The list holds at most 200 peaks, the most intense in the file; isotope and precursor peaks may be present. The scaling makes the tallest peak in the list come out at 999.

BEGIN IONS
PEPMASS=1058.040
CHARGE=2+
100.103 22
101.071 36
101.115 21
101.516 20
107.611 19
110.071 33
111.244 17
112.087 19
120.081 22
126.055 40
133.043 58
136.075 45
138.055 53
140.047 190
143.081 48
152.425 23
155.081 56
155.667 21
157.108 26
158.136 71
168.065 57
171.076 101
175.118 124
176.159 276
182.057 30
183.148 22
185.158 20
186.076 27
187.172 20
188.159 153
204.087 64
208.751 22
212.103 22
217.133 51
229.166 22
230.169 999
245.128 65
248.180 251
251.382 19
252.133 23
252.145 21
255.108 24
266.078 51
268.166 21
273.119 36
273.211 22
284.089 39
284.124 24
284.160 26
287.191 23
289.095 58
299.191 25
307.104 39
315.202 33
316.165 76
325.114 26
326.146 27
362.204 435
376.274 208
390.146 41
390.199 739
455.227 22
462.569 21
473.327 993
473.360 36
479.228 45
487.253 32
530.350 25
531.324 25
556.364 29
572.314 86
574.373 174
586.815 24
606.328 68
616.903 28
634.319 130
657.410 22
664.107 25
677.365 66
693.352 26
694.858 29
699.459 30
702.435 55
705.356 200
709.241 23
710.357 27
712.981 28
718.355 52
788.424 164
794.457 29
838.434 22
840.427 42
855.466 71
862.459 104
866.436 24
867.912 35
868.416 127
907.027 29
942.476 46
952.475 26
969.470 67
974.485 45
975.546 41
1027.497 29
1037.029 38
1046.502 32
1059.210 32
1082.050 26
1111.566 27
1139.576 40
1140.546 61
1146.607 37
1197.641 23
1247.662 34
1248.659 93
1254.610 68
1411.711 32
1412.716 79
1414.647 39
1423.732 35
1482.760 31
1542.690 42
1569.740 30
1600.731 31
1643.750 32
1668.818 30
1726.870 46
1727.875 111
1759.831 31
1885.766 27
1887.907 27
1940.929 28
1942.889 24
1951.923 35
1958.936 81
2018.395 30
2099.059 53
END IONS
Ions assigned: 376.27: y1, 473.33: y2, 574.37: y3, 702.44: y4, 862.46: y5, 975.55: y6, 1146.61: y8, 1247.66: y9, 390.20: b1, 487.25: b2, 634.32: b3, 705.36: b4, 868.42: b5, 969.47: b6, 556.36: y3-18, 362.20: a1, 606.33: a3, 677.37: a4, 840.43: a5, 255.11: internal TGN-18, 273.12: internal TGN, 316.17: internal PFA, 390.15: internal C(+57.02)QT, 479.23: internal PFAY, 101.07: immonium Q, 120.08: immonium F, 133.04: immonium C(cam), 136.08: immonium Y, 230.17: intact tag
Potential peptides: {"(+229.16)-C(+57.02)PFAYTGNLC(+57.02)QTPK(+229.16)": 0.99}
Modified residues: a TMT 6/10/11-plex tag on the N-terminus, carbamidomethylation on C1, carbamidomethylation on C10 and a TMT 6/10/11-plex tag on K14 | Share of listed intensity explained: 51% | Cleavages seen: 12 of 13 | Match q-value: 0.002 | Source protein: Uncharacterized protein (NEMVEDRAFT_v1g203270, A7RWN6) | Protein's organism: Nematostella vectensis

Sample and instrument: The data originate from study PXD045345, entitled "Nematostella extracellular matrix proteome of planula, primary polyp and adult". Sample: Nematostella vectensis. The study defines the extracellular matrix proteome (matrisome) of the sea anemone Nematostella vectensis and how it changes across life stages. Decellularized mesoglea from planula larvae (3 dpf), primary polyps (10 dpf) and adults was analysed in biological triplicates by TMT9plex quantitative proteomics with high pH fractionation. Sample details: material: decellularized mesoglea (extracellular matrix). Digest: trypsin. Source instrument: Q Exactive.